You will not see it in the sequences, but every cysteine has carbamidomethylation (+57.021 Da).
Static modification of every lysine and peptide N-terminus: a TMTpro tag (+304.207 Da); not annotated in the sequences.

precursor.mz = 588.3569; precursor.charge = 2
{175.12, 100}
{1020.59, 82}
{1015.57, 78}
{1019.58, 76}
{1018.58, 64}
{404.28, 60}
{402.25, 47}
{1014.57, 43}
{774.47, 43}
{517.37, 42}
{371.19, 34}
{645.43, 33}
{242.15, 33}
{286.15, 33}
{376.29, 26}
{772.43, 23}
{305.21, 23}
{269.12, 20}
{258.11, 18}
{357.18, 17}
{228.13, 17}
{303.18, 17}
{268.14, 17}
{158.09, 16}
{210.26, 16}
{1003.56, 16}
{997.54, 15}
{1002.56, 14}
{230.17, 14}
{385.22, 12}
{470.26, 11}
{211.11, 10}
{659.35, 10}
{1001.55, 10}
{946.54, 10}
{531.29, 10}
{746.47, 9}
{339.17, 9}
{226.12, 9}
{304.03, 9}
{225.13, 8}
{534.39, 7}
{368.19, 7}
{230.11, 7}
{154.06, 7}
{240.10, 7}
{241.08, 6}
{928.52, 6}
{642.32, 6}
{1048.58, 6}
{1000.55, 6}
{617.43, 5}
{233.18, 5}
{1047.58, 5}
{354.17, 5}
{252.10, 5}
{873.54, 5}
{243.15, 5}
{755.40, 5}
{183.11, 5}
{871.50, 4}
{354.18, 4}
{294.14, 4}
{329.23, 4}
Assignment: VLQEVQR (confident)
Modifications: only the fixed ones; Molecular formula: C45[13C]7H91N13[15N]2O15; Monoisotopic mass: 1174.6995 Da; Share of listed intensity explained: 47%; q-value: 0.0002; Protein match: Thiol S-methyltransferase TMT1B (Tmt1b, Q562C4); Location: 156-162; Organism: Rattus norvegicus; Residues the ladder does not order: none
Fragment matches: y1-NH3 158.09, y1 175.12, y2-NH3 286.15, y2 303.18, tag ion 305.21, internal QEV-H2O 339.17, internal QEV 357.18, internal LQE 371.19, a1 376.29, y3-NH3 385.22, y3 402.25, b1 404.28, internal LQEV 470.26, b2 517.37, y4 531.29, a3 617.43, y5-NH3 642.32, b3 645.43, y5 659.35, a4 746.47, y6-NH3 755.40, y6 772.43, b4 774.47, b5 873.54

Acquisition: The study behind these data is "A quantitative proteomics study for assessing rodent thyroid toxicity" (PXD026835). The sample is from Rattus norvegicus. The digestion used trypsin. MS/MS on Q Exactive HF, fragmentation by HCD.